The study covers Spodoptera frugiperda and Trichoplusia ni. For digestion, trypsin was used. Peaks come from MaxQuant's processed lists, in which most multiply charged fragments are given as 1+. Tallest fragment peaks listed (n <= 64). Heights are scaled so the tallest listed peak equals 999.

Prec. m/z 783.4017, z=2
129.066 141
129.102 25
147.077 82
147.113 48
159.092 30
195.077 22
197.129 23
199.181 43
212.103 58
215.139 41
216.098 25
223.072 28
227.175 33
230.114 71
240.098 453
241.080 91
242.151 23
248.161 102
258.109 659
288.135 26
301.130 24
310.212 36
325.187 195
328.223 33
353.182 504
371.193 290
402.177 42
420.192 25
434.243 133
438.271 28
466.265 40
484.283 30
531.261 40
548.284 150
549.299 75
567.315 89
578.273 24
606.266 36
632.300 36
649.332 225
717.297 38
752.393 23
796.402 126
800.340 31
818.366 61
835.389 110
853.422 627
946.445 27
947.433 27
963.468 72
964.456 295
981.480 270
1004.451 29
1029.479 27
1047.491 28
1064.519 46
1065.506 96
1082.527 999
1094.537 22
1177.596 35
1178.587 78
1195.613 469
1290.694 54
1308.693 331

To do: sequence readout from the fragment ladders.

At charge 2+, a precursor m/z of 783.4017 gives a neutral mass of 1564.789 Da.

From a start of water plus a proton (19.018), the y ions read from the C-terminal end:
y1 147.113: +128.095 = K
y2 248.161: +101.048 = T
y3 434.243: +186.082 = W
y4 548.284: +114.041 = N
y5 649.332: +101.048 = T
y6 796.402: +147.070 = F
y7 853.422: +57.020 = G
y8 981.480: +128.058 = Q
y9 1082.527: +101.047 = T
y10 1195.613: +113.086 = L/I
y11 1308.693: +113.080 = L/I
Mass difference, last y ion to MH+: 257.10 = possibly A + W, or C(+57.02) + P, or E + Q (order not shown)

Stepping through the b ions from the N-terminus, beginning from a proton (1.007):
b2 258.109: +257.102 = possibly A + W, or C(+57.02) + P, or E + Q (order not shown)
b3 371.193: +113.084 = L/I

From these steps alone: <gap 257.102>LLTQGFTNWTK. Mass does not tell L from I, so L stands for either.

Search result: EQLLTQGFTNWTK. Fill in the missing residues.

257.102: EQ, 257.101 by calculation
Whole peptide: calculated 1564.789 Da, measured 1564.789.

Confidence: confident
Marked peaks: 1082.527 y9, 258.109 b2, 853.422 y7, 353.182 b3-H2O, 1195.613 y10, 240.098 b2-H2O, 1308.693 y11, 964.456 y8-NH3, 371.193 b3, 981.480 y8, 649.332 y5, 548.284 y4, 434.243 y3, 796.402 y6, 248.161 y2, 1065.506 y9-NH3, 241.080 b2-NH3, 567.315 b5-H2O, 1178.587 y10-NH3, 963.468 y8-H2O, 230.114 a2, 1290.694 y11-H2O, 147.113 y1, 1064.519 y9-H2O, 199.181 int(LL-CO), 402.177 int(TNW), 215.139 int(LT), 466.265 b4-H2O, 531.261 y4-NH3, 310.212 int(LLT-H2O), 632.300 y5-NH3, 1177.596 y10-H2O, 328.223 int(LLT), 227.175 int(LL), 159.092 imm(W), 288.135 int(WT), 216.098 int(TN), 129.102 y1-H2O, 301.130 int(NW), 197.129 int(LT-H2O), 752.393 b7-H2O, 242.151 int(QL)